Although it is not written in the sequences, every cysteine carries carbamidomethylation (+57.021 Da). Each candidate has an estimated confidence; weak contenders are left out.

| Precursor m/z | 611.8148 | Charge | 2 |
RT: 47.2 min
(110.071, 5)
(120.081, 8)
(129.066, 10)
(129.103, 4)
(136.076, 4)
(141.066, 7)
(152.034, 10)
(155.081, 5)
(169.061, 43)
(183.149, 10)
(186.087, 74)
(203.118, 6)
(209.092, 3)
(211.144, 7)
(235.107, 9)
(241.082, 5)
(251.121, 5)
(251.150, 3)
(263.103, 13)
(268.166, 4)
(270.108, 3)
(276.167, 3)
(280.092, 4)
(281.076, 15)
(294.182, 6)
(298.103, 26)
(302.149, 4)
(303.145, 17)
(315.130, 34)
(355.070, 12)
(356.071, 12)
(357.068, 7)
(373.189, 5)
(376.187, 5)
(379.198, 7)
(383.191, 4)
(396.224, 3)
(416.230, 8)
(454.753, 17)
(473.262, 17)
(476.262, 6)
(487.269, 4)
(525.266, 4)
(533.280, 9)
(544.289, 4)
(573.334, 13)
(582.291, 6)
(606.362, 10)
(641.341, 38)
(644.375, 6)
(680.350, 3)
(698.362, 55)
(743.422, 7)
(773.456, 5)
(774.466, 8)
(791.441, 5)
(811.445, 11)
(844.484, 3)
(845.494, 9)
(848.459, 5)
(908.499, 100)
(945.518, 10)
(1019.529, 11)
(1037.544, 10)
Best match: GQEPLGPGALHF
ID confidence: high
Other candidates: none
Modified residues: none
Molecular formula: C56H83N15O16
Theoretical neutral mass: 1221.6142 Da
Matched intensity: 66%
Bonds covered: 9 of 11
Organism: Homo sapiens
Order taken from the database: G1-Q2, H11-F12
Peaks accounted for:
(110.071, 5) [imm H]
(120.081, 8) [imm F]
(129.066, 10) [int(GA)]
(129.103, 4) [unknown]
(136.076, 4) [unknown]
(141.066, 7) [unknown]
(152.034, 10) [unknown]
(155.081, 5) [int(GP)]
(169.061, 43) [b2-NH3]
(183.149, 10) [int(PL-CO)]
(186.087, 74) [b2]
(203.118, 6) [unknown]
(209.092, 3) [unknown]
(211.144, 7) [int(PL)]
(235.107, 9) [unknown]
(241.082, 5) [unknown]
(251.121, 5) [unknown]
(251.150, 3) [int(LH)]
(263.103, 13) [unknown]
(268.166, 4) [int(PLG)]
(270.108, 3) [unknown]
(276.167, 3) [unknown]
(280.092, 4) [unknown]
(281.076, 15) [unknown]
(294.182, 6) [unknown]
(298.103, 26) [b3-NH3]
(302.149, 4) [unknown]
(303.145, 17) [y2]
(315.130, 34) [b3]
(355.070, 12) [unknown]
(356.071, 12) [unknown]
(357.068, 7) [unknown]
(373.189, 5) [unknown]
(376.187, 5) [unknown]
(379.198, 7) [unknown]
(383.191, 4) [unknown]
(396.224, 3) [unknown]
(416.230, 8) [y3]
(454.753, 17) [y9 2+]
(473.262, 17) [unknown]
(476.262, 6) [int(PGALH)]
(487.269, 4) [y4]
(525.266, 4) [b5]
(533.280, 9) [unknown]
(544.289, 4) [y5]
(573.334, 13) [unknown]
(582.291, 6) [b6]
(606.362, 10) [unknown]
(641.341, 38) [y6]
(644.375, 6) [unknown]
(680.350, 3) [unknown]
(698.362, 55) [y7]
(743.422, 7) [unknown]
(773.456, 5) [unknown]
(774.466, 8) [unknown]
(791.441, 5) [unknown]
(811.445, 11) [y8]
(844.484, 3) [unknown]
(845.494, 9) [unknown]
(848.459, 5) [unknown]
(908.499, 100) [y9]
(945.518, 10) [unknown]
(1019.529, 11) [y10-H2O]
(1037.544, 10) [y10]

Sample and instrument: Organism: Homo sapiens. The method of fragmentation was HCD.